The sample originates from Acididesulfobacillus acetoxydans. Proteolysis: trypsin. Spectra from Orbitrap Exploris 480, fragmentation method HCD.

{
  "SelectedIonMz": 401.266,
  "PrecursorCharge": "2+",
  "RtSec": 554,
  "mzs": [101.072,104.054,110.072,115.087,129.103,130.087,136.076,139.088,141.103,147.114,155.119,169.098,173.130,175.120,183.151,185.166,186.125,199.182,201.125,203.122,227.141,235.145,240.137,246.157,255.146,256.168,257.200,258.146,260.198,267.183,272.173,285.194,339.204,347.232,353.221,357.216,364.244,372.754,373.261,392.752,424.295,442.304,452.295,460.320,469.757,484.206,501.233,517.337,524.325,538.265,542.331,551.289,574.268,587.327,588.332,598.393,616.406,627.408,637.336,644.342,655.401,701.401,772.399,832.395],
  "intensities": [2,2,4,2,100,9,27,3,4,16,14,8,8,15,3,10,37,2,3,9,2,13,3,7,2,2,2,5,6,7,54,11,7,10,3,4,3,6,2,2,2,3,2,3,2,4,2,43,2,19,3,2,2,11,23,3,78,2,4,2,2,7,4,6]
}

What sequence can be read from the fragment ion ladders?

With a charge of 2+, the precursor at m/z 401.266 amounts to 800.517 Da as a neutral molecule.

y ions: C-terminus first, starting mass water plus a proton (19.018):
y1 147.114: +128.096 = K
y2 260.198: +113.084 = L/I
y3 347.232: +87.034 = S
y4 460.320: +113.088 = L/I
y5 517.337: +57.017 = G
y6 616.406: +99.069 = V
Spacing between the final y ion and MH+: 185.12 = a mass that would fit G + K

b series, read from the N-terminus, beginning at a proton (1.007):
b2 186.125: +185.118 = a mass that would fit G + K
b3 285.194: +99.069 = V
b(n) 542.331: +257.137 = a mass that would fit E + K, or R + T
From the final b ion to the full peptide (MH+, water subtracted): 241.18 = a mass that would fit K + L/I

That gives [185.118]VGLSLK; these steps do not settle the rest. Leu and Ile weigh the same, so both are written L.

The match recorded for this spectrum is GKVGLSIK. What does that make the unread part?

185.118 Da is GK, whose residues add up to 185.116.
Its calculated mass is 800.512 Da, and the precursor gives 800.517.

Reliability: 99%
Interpreted peaks: y1-H2O = 129.103, y1-NH3 = 130.087, y1 = 147.114, b2-NH3 = 169.098, b2 = 186.125, int. GLS-H2O = 240.137, a3 = 257.200, int. GLS = 258.146, y2 = 260.198, b3-H2O = 267.183, b3 = 285.194, y3 = 347.232, int. VGLS = 357.216, y7-NH3++ = 364.244, y7++ = 372.754, p-NH3++ = 392.752, y4-H2O = 442.304, y4 = 460.320, y5 = 517.337, b6-H2O = 524.325, b6 = 542.331, y6-H2O = 598.393, y6 = 616.406